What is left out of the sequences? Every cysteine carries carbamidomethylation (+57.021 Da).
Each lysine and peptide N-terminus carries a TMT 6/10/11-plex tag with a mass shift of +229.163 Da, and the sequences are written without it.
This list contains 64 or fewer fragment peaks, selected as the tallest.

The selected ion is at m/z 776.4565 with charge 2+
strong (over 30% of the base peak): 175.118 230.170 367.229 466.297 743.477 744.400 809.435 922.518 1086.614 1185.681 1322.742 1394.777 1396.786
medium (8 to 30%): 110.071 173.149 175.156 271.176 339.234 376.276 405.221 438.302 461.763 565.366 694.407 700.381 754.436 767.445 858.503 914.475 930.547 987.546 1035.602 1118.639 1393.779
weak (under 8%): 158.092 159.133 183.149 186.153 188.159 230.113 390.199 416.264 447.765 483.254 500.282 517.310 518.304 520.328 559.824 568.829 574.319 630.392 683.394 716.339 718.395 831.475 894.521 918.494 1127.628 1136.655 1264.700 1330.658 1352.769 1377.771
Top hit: HVVEDLITQIR (prob. 0.99)
Mods: only the fixed ones
Monoisotopic mass: 1550.8983 Da
Bonds covered: 10 of 10
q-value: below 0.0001
What each peak is: Imm-H 110.071 | y1-NH3 158.092 | y1 175.118 | int TQ 230.113 | tag ion 230.170 | y2-NH3 271.176 | a1 339.234 | b1 367.229 | b5^2+ 405.221 | y3 416.264 | a2 438.302 | b6^2+ 461.763 | b2 466.297 | y4-NH3 500.282 | y4 517.310 | b7^2+ 518.304 | b8-H2O^2+ 559.824 | b3 565.366 | b8^2+ 568.829 | y5 630.392 | b4 694.407 | y6 743.477 | prec-H2O^2+ 767.445 | b5 809.435 | y7 858.503 | a6 894.521 | b6 922.518 | y8 987.546 | b7 1035.602 | y9 1086.614 | b8-H2O 1118.639 | b8 1136.655 | y10 1185.681 | b9 1264.700

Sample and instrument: Species sampled: Felis catus. Proteolytic enzyme: trypsin. Note that the instrument was Orbitrap Fusion Lumos.